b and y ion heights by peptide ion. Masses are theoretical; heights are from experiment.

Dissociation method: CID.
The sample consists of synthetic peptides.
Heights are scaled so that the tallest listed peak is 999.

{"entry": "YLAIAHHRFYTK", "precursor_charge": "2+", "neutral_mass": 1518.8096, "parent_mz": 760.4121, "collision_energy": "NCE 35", "peaks": [[248.160,58,"y2"],[277.155,296,"b2"],[335.190,1,"b6++"],[348.192,492,"b3"],[411.224,120,"y3"],[426.230,16,"y6++"],[461.276,95,"b4"],[481.770,124,"b8++"],[494.759,160,"y7++"],[530.278,215,"y8++"],[532.313,103,"b5"],[555.304,199,"b9++"],[558.292,358,"y4"],[586.820,316,"y9++"],[622.338,992,"y10++"],[636.835,427,"b10++"],[669.372,544,"b6"],[678.880,942,"y11++"],[687.359,670,"b11++"],[714.393,507,"y5"],[806.431,302,"b7"],[851.452,999,"y6"],[962.532,277,"b8"],[988.511,970,"y7"],[1059.548,824,"y8"],[1109.600,178,"b9"],[1172.632,119,"y9"],[1243.669,139,"y10"],[1272.664,208,"b10"],[1356.754,35,"y11"],[1373.711,21,"b11"]]}

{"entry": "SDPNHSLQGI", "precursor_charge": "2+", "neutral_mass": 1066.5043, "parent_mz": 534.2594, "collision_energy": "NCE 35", "peaks": [[189.123,127,"y2"],[203.066,36,"b2"],[276.114,1,"b5++"],[300.119,46,"b3"],[317.182,81,"y3"],[376.172,12,"b7++"],[384.704,21,"y7++"],[414.162,6,"b4"],[430.266,16,"y4"],[433.230,999,"y8++"],[440.201,409,"b8++"],[468.712,229,"b9++"],[490.743,17,"y9++"],[517.298,69,"y5"],[551.221,41,"b5"],[638.253,22,"b6"],[654.357,12,"y6"],[751.337,245,"b7"],[768.400,5,"y7"],[865.453,121,"y8"],[879.396,545,"b8"],[936.417,64,"b9"]]}

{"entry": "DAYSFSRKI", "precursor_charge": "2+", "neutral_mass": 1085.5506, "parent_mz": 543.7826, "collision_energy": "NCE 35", "peaks": [[187.071,67,"b2"],[252.169,8,"y4++"],[260.197,38,"y2"],[325.703,32,"y5++"],[350.135,144,"b3"],[369.219,142,"y6++"],[414.188,6,"b7++"],[416.298,61,"y3"],[437.167,98,"b4"],[450.751,999,"y7++"],[478.235,79,"b8++"],[486.269,692,"y8++"],[503.330,318,"y4"],[584.235,13,"b5"],[650.398,429,"y5"],[671.267,4,"b6"],[737.430,888,"y6"],[827.368,102,"b7"],[900.494,115,"y7"],[955.463,74,"b8"],[971.531,1,"y8"]]}